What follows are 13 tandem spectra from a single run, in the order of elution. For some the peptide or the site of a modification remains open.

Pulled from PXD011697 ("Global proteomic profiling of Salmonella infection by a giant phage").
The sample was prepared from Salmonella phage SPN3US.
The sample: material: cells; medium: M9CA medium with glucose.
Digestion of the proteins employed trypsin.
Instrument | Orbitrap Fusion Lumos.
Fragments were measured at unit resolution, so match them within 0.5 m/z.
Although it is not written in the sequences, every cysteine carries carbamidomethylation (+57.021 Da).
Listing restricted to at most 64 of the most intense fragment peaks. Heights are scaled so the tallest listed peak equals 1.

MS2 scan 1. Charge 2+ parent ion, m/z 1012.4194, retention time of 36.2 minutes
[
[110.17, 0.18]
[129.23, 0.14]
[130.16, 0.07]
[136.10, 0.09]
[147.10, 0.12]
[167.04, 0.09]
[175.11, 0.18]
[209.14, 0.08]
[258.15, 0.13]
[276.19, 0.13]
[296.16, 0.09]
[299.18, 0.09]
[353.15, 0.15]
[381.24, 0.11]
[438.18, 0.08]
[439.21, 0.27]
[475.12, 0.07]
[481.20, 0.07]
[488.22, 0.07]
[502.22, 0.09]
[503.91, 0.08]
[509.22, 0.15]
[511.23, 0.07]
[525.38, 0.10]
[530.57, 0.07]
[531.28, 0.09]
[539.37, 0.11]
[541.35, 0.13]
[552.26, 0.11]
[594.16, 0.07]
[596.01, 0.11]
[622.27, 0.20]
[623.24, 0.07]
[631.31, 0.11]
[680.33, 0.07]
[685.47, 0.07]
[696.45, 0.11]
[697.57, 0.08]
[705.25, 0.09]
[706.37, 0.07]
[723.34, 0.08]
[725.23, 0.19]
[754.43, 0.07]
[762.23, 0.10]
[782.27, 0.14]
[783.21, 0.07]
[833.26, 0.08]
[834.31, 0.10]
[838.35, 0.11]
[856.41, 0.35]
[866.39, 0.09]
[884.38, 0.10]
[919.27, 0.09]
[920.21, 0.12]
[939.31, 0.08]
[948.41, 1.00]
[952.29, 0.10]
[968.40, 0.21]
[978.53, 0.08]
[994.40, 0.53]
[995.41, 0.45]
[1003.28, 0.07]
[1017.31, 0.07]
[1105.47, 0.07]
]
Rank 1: ADGHGNDDHSALACYYEK via the M+1 peak 0.99
Mods: only the fixed ones
Calculated monoisotopic mass: 2021.8174 Da
Bonds covered: 12 of 17
Precursor neutral mass: 2022.824 Da (M+1 peak)
Fragment ions:
| m/z | ion |
|---|---|
| 439.21 | y3 |
| 110.17 | imm. H |
| 353.15 | a4 |
| 782.27 | b8 |
| 276.19 | y2 |
| 258.15 | y2-H2O |
| 147.10 | y1 |
| 552.26 | b6 |
| 596.01 | b12++ |
| 539.37 | b11++ |
| 381.24 | b4 |
| 631.31 | b13++ |
| 762.23 | y5 |
| 919.27 | b9 |
| 136.10 | imm. Y |
| 833.26 | y6 |
| 503.91 | b10++ |
| 438.18 | b5 |
| 783.21 | b8 iso1 |
| 754.43 | a8 |

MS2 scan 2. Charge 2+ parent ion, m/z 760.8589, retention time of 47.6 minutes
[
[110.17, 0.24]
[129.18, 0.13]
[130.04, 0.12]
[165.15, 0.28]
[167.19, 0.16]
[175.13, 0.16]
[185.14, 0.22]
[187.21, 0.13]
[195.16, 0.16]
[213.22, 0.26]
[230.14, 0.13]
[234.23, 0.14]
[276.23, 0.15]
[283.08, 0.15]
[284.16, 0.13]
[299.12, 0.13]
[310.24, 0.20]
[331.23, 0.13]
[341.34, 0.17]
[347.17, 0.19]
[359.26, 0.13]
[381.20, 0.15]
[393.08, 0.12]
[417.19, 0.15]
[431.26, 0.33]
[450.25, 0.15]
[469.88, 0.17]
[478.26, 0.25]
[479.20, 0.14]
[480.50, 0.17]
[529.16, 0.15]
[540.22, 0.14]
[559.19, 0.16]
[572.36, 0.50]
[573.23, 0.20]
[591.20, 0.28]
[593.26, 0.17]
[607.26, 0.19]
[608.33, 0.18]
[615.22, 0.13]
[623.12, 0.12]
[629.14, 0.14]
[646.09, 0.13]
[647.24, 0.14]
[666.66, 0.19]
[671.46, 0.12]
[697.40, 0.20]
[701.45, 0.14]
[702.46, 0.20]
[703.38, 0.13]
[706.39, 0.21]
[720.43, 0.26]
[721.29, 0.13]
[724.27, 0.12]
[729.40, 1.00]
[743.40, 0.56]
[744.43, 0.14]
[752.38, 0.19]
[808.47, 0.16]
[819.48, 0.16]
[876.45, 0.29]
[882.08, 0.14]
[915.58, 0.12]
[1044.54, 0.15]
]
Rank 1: [+26.0157]-DAAGHELVYTGM[+15.9949]SK 0.80
Precursor neutral mass: 1519.703 Da
Fragment ions:
| m/z | ion |
|---|---|
| 213.22 | b2 |
| 720.43 | b7 |
| 478.26 | b5 |
| 110.17 | imm. H |
| 185.14 | a2 |
| 702.46 | y6 |
| 607.26 | b6 |
| 341.34 | b4 |
| 195.16 | b2-H2O |
| 819.48 | b8 |
| 381.20 | y3 |
| 450.25 | a5 |
| 234.23 | y2 |
| 129.18 | y1-H2O |
| 721.29 | b7 iso1 |

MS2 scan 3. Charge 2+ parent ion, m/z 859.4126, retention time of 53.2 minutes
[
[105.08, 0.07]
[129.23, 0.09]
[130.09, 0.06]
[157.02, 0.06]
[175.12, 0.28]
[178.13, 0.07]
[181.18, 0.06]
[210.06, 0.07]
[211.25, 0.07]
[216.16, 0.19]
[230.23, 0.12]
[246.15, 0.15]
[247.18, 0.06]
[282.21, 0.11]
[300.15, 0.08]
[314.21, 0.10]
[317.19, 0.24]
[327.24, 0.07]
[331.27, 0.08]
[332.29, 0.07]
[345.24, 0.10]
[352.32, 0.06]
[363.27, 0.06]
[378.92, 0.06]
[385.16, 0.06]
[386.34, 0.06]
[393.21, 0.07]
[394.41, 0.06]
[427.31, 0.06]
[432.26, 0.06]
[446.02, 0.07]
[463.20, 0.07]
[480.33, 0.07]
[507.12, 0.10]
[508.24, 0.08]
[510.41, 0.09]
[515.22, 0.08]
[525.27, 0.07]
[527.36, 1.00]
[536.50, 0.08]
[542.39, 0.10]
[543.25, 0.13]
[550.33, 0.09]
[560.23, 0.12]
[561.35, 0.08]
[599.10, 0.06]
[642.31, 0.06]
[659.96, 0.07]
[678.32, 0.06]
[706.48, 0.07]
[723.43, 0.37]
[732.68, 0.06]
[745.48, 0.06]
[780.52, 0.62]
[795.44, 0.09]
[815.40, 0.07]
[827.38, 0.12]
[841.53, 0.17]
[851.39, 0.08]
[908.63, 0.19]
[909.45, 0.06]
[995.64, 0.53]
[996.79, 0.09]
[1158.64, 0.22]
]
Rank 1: SQDN[+0.9840]NYSQGPVPLAAR 0.55; SQDNN[+0.9840]YSQGPVPLAAR 0.40
Too few site-determining ions to place the modification firmly.
Precursor neutral mass: 1716.811 Da
Fragment ions, taking the likeliest candidate:
| m/z | ion |
|---|---|
| 527.36 | y5 |
| 780.52 | y8 |
| 995.64 | y10 |
| 723.43 | y7 |
| 175.12 | y1 |
| 317.19 | y3 |
| 1158.64 | y11 |
| 216.16 | b2 |
| 908.63 | y9 |
| 246.15 | y2 |
| 543.25 | b5-NH3 |
| 560.23 | b5 |
| 314.21 | b3-NH3 |
| 510.41 | y5-NH3 |
| 996.79 | y10 iso1 |
| 331.27 | b3 |
| 300.15 | y3-NH3 |
| 706.48 | y7-NH3 |
| 909.45 | y9 iso1 |

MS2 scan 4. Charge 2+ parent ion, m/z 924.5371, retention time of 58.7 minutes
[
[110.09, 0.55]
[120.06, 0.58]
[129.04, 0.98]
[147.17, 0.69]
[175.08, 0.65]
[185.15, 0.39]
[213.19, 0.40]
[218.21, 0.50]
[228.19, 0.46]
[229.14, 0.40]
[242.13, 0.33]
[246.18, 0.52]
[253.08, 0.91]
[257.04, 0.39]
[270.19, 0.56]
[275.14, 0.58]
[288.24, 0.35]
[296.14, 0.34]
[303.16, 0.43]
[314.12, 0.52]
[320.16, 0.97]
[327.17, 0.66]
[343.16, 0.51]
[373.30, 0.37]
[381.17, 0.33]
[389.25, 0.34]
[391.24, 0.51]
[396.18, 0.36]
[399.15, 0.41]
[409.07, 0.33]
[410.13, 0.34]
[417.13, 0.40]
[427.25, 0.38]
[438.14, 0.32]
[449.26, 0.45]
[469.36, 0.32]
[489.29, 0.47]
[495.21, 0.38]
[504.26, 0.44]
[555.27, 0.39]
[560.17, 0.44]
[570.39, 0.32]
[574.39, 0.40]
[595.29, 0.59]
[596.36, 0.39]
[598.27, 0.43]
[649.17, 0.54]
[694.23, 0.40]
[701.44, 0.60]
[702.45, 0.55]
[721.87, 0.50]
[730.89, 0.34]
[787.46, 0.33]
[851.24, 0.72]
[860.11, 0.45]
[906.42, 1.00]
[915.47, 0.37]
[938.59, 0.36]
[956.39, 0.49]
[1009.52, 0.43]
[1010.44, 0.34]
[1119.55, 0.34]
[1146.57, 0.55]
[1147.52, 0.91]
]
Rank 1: LRPLDVIMAHPDTLKK via the M+1 peak 0.99
Mods: none
Calculated monoisotopic mass: 1846.0499 Da
Bonds covered: 8 of 15
Precursor neutral mass: 1847.060 Da (M+1 peak)
Fragment ions:
| m/z | ion |
|---|---|
| 129.04 | y1-H2O |
| 147.17 | y1 |
| 701.44 | y6 |
| 595.29 | b5 |
| 275.14 | y2 |
| 270.19 | b2 |
| 1146.57 | b10 |
| 110.09 | imm. H |
| 489.29 | y4 |
| 1009.52 | b9 |
| 938.59 | b8 |
| 1010.44 | b9 iso1 |
| 242.13 | a2 |

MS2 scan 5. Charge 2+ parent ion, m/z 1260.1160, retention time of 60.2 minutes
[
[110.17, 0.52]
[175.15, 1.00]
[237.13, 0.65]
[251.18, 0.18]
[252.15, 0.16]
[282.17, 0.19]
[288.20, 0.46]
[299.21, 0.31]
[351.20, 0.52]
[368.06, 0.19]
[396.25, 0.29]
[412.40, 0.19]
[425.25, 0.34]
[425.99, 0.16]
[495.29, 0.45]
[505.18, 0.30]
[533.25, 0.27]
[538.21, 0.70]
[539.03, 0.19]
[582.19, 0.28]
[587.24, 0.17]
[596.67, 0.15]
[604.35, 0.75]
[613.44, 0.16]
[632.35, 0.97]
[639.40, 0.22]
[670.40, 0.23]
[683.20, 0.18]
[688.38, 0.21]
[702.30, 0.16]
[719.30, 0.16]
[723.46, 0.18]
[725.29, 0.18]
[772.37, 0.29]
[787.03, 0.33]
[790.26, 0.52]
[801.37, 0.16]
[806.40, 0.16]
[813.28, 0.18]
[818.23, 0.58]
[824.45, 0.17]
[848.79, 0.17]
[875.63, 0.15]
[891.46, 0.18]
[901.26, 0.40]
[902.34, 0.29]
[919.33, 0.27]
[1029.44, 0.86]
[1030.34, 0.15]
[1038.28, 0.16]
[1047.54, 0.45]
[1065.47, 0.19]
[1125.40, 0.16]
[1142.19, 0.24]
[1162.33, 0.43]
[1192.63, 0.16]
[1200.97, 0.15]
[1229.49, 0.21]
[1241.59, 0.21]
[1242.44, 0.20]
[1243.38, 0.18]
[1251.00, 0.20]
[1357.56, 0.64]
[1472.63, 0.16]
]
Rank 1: VHNSGHWTQN[+0.9840]GASISQFELHLR 0.98
Mods: deamidation on N10
Calculated monoisotopic mass: 2518.2102 Da
Bonds covered: 13 of 21
Precursor neutral mass: 2518.217 Da
Fragment ions:
| m/z | ion |
|---|---|
| 175.15 | y1 |
| 632.35 | b6 |
| 1029.44 | y8 or b9-H2O |
| 604.35 | a6 |
| 538.21 | y4 |
| 237.13 | b2 |
| 1357.56 | y12 |
| 818.23 | b7 |
| 351.20 | b3 |
| 110.17 | imm. H |
| 288.20 | y2 |
| 1047.54 | b9 |
| 495.29 | b5 |
| 1162.33 | b10 |
| 901.26 | b8-H2O |
| 425.25 | y3 |
| 919.33 | b8 |
| 1142.19 | y20++ |
| 1229.49 | y10 |
| 1251.00 | prec-H2O++ |
| 539.03 | y4 iso1 |
| 891.46 | a8 |
| 801.37 | b7-NH3 |
| 1472.63 | y13 or b14-H2O |

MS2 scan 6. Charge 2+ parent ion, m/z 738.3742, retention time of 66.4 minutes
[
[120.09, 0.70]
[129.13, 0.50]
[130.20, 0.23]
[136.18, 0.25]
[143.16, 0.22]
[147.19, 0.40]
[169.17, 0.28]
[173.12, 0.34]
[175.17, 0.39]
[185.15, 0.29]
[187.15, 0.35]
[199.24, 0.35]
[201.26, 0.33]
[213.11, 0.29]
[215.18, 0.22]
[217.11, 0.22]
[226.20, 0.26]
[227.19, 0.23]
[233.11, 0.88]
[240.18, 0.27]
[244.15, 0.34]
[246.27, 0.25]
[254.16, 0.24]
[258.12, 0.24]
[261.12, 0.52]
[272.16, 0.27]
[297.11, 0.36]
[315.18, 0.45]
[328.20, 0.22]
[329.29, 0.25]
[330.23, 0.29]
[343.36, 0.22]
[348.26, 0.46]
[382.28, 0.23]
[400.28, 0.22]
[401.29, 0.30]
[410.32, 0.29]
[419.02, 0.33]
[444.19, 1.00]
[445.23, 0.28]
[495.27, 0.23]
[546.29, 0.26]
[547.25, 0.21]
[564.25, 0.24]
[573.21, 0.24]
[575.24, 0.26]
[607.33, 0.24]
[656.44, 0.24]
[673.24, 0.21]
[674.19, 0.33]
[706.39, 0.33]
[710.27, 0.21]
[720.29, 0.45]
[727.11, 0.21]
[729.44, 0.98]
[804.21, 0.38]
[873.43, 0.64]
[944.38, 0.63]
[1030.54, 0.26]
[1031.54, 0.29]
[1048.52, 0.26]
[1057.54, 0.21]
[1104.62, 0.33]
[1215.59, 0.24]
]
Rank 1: unknown
Precursor neutral mass: 1474.734 Da

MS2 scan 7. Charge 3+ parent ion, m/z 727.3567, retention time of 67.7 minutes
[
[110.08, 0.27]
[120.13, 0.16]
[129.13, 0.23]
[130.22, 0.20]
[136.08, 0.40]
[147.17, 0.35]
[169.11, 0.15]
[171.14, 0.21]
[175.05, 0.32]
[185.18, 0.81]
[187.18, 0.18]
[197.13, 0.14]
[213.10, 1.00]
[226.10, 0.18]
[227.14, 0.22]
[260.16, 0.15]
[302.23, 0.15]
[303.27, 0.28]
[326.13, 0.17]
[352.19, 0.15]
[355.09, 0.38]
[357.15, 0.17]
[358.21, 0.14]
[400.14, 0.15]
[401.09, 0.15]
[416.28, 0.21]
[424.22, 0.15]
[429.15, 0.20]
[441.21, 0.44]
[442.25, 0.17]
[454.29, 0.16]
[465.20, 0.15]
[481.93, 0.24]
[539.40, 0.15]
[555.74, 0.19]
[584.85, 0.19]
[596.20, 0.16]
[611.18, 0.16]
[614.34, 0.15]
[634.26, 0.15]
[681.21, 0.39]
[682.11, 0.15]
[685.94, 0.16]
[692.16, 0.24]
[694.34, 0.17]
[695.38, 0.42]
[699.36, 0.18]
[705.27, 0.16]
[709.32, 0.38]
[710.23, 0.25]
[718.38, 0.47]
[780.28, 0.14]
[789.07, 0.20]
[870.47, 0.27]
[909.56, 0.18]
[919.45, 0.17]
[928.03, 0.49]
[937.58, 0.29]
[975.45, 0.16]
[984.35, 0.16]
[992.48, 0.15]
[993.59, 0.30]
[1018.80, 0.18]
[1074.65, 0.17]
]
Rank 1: [+26.0157]-ADIDYNTSEAHTTYGVIGVK 0.90
Mods: an acetaldehyde adduct on the N-terminus
Calculated monoisotopic mass: 2179.0433 Da
Bonds covered: 12 of 19
Precursor neutral mass: 2179.048 Da
Fragment ions:
| m/z | ion |
|---|---|
| 213.10 | b2 |
| 185.18 | a2 |
| 928.03 | y17++ |
| 718.38 | b6 |
| 441.21 | b4 |
| 695.38 | y19+++ |
| 136.08 | imm. Y |
| 681.21 | y13++ |
| 147.17 | y1 |
| 937.58 | y9 |
| 303.27 | y3 |
| 110.08 | imm. H |
| 870.47 | y16++ |
| 129.13 | y1-H2O |
| 416.28 | y4 |
| 789.07 | y15++ |
| 1074.65 | y10 |
| 326.13 | b3 |
| 442.25 | b4 iso1 |

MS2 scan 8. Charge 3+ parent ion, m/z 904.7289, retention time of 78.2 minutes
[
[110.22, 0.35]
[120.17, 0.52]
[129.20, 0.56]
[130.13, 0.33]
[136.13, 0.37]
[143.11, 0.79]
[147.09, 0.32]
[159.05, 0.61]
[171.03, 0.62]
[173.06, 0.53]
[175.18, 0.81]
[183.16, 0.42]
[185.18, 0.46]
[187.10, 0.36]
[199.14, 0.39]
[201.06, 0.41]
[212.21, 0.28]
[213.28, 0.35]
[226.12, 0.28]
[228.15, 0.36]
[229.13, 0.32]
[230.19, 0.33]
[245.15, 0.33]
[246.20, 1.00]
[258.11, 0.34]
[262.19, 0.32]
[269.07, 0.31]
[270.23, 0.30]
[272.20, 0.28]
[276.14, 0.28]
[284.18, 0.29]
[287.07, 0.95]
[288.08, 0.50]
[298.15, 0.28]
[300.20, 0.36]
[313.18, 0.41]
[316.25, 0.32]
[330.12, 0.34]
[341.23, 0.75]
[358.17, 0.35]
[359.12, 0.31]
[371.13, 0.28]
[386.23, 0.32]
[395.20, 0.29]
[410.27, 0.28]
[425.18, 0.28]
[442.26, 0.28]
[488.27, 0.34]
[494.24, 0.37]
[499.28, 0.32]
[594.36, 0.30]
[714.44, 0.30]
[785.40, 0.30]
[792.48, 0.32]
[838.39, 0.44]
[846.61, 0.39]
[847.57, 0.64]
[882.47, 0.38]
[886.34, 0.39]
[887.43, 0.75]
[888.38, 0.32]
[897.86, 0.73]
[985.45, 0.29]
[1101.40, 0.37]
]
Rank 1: DGNVEFAWTPNEN[+0.9840]HDVTAGYGFDR 0.20; DGNVEFAWTPN[+0.9840]ENHDVTAGYGFDR 0.20
Too few site-determining ions to place the modification firmly.
Precursor neutral mass: 2711.165 Da
Fragment ions, taking the likeliest candidate:
| m/z | ion |
|---|---|
| 287.07 | b3 |
| 175.18 | y1 |
| 897.86 | y16++ |
| 159.05 | imm. W |
| 173.06 | b2 |
| 120.17 | imm. F |
| 886.34 | y8 |
| 136.13 | imm. Y |
| 494.24 | y4 |
| 110.22 | imm. H |
| 386.23 | b4 |
| 714.44 | y6 |
| 785.40 | y7 |
| 985.45 | y9 |
| 272.20 | y2-H2O |

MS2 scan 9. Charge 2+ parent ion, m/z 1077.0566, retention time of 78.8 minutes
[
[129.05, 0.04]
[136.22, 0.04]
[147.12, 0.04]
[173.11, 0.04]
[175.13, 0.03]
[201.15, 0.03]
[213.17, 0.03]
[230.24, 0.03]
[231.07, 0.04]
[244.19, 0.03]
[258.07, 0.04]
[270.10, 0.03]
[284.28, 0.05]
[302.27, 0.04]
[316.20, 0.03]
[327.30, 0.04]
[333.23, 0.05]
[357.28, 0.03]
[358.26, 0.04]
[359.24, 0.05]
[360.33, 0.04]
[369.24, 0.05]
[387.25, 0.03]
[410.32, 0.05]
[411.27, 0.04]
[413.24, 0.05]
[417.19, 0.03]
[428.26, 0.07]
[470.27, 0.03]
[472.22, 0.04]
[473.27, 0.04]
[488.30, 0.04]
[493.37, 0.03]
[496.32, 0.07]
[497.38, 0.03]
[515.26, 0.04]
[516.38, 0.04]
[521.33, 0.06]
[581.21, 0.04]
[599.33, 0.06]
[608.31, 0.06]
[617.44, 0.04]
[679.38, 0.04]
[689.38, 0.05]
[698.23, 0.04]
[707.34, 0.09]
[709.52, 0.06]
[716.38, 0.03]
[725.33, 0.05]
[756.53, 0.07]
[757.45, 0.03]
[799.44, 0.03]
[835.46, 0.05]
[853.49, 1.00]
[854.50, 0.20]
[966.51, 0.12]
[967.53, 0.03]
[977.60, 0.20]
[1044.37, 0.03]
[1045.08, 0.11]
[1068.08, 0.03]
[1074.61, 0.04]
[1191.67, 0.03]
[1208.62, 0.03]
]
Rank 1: SLTEQ[+0.9840]GVTQEIIPPYYSVK 0.95
Mods: deamidation on Q5
Calculated monoisotopic mass: 2152.0940 Da
Bonds covered: 12 of 18
Precursor neutral mass: 2152.099 Da
Fragment ions:
| m/z | ion |
|---|---|
| 853.49 | y7 |
| 854.50 | y7 iso1 |
| 966.51 | y8 |
| 496.32 | y4 |
| 756.53 | y6 |
| 599.33 | b6-H2O |
| 835.46 | y7-H2O |
| 333.23 | y3 |
| 284.28 | b3-H2O |
| 413.24 | b4-H2O |
| 617.44 | b6 |
| 147.12 | y1 |
| 173.11 | a2 |
| 302.27 | b3 |
| 136.22 | imm. Y |
| 1074.61 | b10 |
| 1191.67 | y10-NH3 |
| 201.15 | b2 |
| 757.45 | y6 iso1 |
| 1208.62 | y10 |
| 716.38 | b7 |
| 967.53 | y8 iso1 |
| 1068.08 | prec-H2O++ |
| 316.20 | y3-NH3 |
| 497.38 | y4 iso1 |
| 799.44 | b8-H2O |

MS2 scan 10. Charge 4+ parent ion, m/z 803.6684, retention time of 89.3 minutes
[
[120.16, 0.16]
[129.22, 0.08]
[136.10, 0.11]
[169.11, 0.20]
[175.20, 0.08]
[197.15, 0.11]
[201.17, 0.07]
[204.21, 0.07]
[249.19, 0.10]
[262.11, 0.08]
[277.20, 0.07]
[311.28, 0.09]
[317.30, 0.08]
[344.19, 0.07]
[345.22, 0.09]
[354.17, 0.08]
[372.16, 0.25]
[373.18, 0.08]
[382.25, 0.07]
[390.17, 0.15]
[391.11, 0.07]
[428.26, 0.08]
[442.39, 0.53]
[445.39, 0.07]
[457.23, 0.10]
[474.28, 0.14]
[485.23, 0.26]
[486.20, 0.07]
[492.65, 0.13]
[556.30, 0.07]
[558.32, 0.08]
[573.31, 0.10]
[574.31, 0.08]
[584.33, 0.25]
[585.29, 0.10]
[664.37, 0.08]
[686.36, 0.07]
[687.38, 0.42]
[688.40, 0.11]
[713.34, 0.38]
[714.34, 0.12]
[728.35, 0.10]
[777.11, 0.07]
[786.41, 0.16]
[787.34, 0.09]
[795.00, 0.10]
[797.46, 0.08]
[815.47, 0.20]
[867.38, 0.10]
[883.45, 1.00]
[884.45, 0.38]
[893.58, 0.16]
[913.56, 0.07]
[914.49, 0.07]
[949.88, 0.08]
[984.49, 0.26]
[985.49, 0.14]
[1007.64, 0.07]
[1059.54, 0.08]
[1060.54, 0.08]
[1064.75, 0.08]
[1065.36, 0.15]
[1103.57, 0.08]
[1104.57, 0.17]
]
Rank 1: FSHLVEPGLNW[+31.9898]KPTFIDDVTPVNVEAVR 0.85
Mods: dioxidation on W11
Calculated monoisotopic mass: 3210.6350 Da
Bonds covered: 17 of 27
Precursor neutral mass: 3210.644 Da
Fragment ions:
| m/z | ion |
|---|---|
| 883.45 | y8 |
| 442.39 | y8++ |
| 687.38 | y6 |
| 713.34 | b6 |
| 884.45 | y8 iso1 |
| 984.49 | y9 |
| 485.23 | b4 |
| 584.33 | b5 |
| 372.16 | b3 |
| 786.41 | y7 |
| 120.16 | imm. F |
| 893.58 | b15++ |
| 1065.36 | b18++ |
| 985.49 | y9 iso1 |
| 474.28 | y4 |
| 714.34 | b6 iso1 |
| 688.40 | y6 iso1 |
| 457.23 | y4-NH3 or a4 |
| 573.31 | y5 |
| 867.38 | b8 |
| 585.29 | b5 iso1 |
| 345.22 | y3 |
| 1059.54 | y18++ |
| 373.18 | b3 iso1 |
| 354.17 | b3-H2O |
| 175.20 | y1 |
| 1007.64 | b17++ |
| 486.20 | b4 iso1 |

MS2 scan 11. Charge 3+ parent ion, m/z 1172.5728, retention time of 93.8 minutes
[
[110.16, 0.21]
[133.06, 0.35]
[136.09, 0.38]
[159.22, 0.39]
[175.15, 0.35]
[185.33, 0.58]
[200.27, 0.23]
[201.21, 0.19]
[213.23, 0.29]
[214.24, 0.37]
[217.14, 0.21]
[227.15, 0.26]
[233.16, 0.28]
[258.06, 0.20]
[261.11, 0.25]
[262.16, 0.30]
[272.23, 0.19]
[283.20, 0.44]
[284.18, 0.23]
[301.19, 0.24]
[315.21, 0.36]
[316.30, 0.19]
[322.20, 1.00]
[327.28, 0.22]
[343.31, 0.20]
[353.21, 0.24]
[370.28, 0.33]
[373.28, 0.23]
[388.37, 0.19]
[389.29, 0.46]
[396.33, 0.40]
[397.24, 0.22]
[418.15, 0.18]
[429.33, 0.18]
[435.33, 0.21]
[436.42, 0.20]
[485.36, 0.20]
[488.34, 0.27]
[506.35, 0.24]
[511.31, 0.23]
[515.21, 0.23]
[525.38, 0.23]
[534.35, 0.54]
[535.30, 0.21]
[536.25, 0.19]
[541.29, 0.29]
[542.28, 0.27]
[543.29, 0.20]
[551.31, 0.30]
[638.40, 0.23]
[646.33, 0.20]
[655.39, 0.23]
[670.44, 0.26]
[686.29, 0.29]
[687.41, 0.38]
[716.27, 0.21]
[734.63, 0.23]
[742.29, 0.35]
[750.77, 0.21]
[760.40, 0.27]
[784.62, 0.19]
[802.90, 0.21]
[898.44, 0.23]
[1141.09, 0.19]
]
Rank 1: no peptide assigned
Precursor neutral mass: 3514.697 Da

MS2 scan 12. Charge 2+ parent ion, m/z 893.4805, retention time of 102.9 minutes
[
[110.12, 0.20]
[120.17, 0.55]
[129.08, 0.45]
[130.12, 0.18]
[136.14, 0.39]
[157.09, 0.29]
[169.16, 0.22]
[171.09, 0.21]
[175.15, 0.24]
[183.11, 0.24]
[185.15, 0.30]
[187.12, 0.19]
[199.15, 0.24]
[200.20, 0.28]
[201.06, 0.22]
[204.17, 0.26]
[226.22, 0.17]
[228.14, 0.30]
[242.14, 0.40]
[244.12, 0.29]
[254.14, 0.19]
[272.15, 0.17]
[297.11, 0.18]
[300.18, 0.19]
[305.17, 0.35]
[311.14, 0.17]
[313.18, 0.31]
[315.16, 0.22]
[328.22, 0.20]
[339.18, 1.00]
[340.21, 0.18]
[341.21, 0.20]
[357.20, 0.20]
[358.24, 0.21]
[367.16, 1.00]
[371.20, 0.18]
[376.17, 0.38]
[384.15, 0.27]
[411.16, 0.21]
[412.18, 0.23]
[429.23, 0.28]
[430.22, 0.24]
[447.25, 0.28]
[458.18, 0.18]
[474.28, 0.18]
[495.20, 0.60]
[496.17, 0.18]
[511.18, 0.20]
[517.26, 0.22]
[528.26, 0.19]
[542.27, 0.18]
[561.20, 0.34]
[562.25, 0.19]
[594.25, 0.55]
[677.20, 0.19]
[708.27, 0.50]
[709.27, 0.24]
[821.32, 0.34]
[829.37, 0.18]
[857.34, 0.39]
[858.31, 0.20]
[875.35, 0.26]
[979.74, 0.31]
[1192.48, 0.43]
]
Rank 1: not identified
Precursor neutral mass: 1784.946 Da

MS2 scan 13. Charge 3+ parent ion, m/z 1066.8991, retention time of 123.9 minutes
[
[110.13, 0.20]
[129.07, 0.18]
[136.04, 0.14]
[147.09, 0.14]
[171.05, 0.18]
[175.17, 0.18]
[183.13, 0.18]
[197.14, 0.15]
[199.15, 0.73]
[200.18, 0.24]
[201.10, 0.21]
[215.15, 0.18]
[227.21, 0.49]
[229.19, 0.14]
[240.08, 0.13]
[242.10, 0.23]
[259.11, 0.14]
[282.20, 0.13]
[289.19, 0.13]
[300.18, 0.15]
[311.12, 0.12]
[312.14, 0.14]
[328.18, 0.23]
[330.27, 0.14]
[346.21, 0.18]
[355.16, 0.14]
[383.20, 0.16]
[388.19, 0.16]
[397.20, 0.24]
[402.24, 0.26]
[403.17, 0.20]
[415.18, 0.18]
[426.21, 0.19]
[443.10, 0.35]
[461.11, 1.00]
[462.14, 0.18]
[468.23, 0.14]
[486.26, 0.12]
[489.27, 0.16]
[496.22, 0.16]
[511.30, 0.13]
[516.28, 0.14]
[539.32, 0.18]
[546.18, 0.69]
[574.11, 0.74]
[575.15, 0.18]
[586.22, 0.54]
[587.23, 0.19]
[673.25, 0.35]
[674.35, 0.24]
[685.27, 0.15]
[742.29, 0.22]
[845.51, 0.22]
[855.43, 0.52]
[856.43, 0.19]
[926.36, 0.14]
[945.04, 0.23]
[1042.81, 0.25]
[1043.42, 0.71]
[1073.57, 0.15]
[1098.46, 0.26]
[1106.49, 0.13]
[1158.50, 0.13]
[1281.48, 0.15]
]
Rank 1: [-18.0106]-EFSDIVSLLQPVAGAHSAIAHFLQVPNAER 0.75
Precursor neutral mass: 3197.675 Da
Fragment ions:
| m/z | ion |
|---|---|
| 461.11 | b4 |
| 574.11 | b5 |
| 1043.42 | y20++ |
| 546.18 | a5 |
| 586.22 | y5 |
| 855.43 | b8-H2O |
| 443.10 | b4-H2O |
| 673.25 | b6 |
| 945.04 | y18++ |
| 742.29 | b7-H2O |
| 845.51 | y15++ |
| 110.13 | imm. H |
| 856.43 | b8-H2O iso1 |
| 587.23 | y5 iso1 |
| 462.14 | b4 iso1 |
| 175.17 | y1 |
| 346.21 | b3 |
| 575.15 | b5 iso1 |
| 489.27 | y4 |
| 685.27 | y6 |
| 1073.57 | y9 |
| 1281.48 | y11 |
| 926.36 | y8 |
| 259.11 | b2 |